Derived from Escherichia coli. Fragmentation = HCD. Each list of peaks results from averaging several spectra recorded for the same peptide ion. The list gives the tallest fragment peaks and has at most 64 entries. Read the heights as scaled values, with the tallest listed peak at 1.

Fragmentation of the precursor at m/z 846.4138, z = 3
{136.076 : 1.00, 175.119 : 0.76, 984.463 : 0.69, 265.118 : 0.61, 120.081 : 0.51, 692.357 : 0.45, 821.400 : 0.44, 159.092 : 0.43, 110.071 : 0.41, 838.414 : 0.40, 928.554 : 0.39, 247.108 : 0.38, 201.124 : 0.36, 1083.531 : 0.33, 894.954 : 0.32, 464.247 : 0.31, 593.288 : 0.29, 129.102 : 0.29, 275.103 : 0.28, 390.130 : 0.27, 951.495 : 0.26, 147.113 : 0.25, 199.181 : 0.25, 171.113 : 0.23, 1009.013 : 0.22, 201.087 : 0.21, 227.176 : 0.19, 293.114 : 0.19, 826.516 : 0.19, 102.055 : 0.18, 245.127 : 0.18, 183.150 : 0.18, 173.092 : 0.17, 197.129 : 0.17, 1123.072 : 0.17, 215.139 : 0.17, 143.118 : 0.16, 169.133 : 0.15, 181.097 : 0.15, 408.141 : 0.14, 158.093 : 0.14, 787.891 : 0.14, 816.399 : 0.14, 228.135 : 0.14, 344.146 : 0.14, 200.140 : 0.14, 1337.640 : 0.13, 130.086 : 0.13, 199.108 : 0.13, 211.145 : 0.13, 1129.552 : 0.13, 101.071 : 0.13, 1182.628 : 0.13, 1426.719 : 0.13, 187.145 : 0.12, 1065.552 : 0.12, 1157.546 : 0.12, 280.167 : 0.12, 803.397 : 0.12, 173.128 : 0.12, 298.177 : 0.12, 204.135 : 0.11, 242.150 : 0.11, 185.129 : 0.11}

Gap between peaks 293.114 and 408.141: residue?
Observed 115.027, residue mass 115.027, matched to aspartate (D).

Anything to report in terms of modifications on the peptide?
Yes. Modification list: a sodium ion in place of a proton on D5.

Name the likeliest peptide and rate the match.
* EYDLDLITTAPTVVYEVETTSR with a sodium ion in place of a proton (+21.982 Da); the site is not settled 99%

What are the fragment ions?
a1 (102.06), imm. Y (136.08), y1-NH3 (158.09), int(PT-CO) (171.11), int(TA) (173.09), int(TV-CO) (173.13), y1 (175.12), int(PT-H2O) (181.10), int(IT-CO) (187.15), int(IT-H2O) (197.13), int(PT) (199.11), int(LI-CO) (199.18), int(TV) (201.12), int(IT) (215.14), int(LI) (227.18), y2-NH3 (245.13), a2 (265.12), b2-H2O (275.10), int(PTV-H2O) (280.17), b2 (293.11), int(PTV) (298.18), b3-H2O (390.13), b3 (408.14), y4 (464.25), y5 (593.29), y6 (692.36), y7-H2O (803.40), y7 (821.40), y8 (984.46), y18++ (1009.01), y19++ (1065.55), y9 (1083.53), y20++ (1123.07), a10 (1129.55), b10 (1157.55)

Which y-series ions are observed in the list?
y1, y4, y5, y6, y7, y8, y9, y18, y19 and y20.